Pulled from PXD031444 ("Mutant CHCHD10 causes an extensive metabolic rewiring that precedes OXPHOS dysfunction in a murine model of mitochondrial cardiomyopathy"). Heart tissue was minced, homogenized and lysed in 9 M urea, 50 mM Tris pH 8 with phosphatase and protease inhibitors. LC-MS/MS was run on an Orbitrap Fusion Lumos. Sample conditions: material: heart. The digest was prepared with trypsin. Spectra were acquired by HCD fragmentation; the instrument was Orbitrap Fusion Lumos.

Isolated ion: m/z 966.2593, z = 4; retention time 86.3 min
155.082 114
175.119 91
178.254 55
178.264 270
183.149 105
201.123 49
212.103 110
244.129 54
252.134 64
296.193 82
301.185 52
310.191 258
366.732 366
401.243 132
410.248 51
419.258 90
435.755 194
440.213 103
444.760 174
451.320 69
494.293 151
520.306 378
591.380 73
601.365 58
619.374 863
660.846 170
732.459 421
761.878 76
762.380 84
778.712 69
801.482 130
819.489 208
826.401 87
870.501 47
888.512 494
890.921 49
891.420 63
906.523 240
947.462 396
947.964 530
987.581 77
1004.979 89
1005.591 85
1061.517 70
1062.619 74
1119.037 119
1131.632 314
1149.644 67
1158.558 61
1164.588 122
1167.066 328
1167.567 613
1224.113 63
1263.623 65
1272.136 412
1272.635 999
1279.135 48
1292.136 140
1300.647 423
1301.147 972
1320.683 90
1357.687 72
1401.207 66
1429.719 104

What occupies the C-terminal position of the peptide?
Residue: arginine (R).

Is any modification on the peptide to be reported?
Yes, modified as follows: a TMTpro tag on the N-terminus.

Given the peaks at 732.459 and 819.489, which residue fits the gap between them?
Observed 87.030, residue mass 87.032, matched to serine (S).

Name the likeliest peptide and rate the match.
[TMTpro]-NTVLSSVGSIGPLPNLDLEESDRPNSTITTSSTR
Confidence: 99%

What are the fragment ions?
y1 175.119, y11 1164.588, y12 1320.683, y12^2 660.846, y14^2 761.878, y15^2 826.401, y16^2 890.921, y17^2 947.462, y18^2 1004.979, y19^2 1061.517, y21^2 1167.066, y23^2 1272.136, y24^2 1300.647, b1 419.258, b2 520.306, b3 619.374, b4 732.459, b5 819.489, b6 906.523, b7 1005.591, b8 1062.619, b9 1149.644, y21-NH3^2 1158.558, y23-NH3^2 1263.623, y24-NH3^2 1292.136, b3-H2O 601.365, b5-H2O 801.482, b6-H2O 888.512, b7-H2O 987.581, b9-H2O 1131.632, a3 591.380, int(GP) 155.082, int(TV) 201.123, int(PN) 212.103, int(SVG) 244.129, int(TVLS) 401.243, int(PNLD) 440.213, y14^2 M+1 762.380, y16^2 M+1 891.420, y17^2 M+1 947.964, y21^2 M+1 1167.567, y23^2 M+1 1272.635, y24^2 M+1 1301.147